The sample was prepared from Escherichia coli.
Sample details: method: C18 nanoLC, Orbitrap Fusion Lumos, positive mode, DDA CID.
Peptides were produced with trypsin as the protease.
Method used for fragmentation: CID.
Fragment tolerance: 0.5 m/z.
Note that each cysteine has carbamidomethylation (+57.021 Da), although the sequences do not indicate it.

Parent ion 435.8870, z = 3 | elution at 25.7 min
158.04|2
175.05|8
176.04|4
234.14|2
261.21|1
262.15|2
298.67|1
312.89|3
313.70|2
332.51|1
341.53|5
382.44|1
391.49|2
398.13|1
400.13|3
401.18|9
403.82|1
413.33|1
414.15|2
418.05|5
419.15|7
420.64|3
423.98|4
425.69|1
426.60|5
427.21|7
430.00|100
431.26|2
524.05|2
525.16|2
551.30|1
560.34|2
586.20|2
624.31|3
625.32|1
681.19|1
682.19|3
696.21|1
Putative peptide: ADKPLVGTGM(+31.99)ER
Match probability: 0.85
Competing matches: none close
PTMs: dioxidation on M10; Formula: C53H92N16O20S; Precursor mass error: -0.2 ppm; Bonds covered: 2 of 11; Source protein: DNA-directed RNA polymerase subunit beta (rpoB, P0A8V4); Protein's organism: Escherichia coli; Measured neutral mass: 1304.639 Da; Order not fixed by the main ion series: A1-V6, G7-E11
Fragment assignments:
mz,ion
430.00,parent-H2O^3
175.05,y(1)
341.53,y(6)^2
682.19,y(6)
624.31,b(6)
625.32,b(6) iso1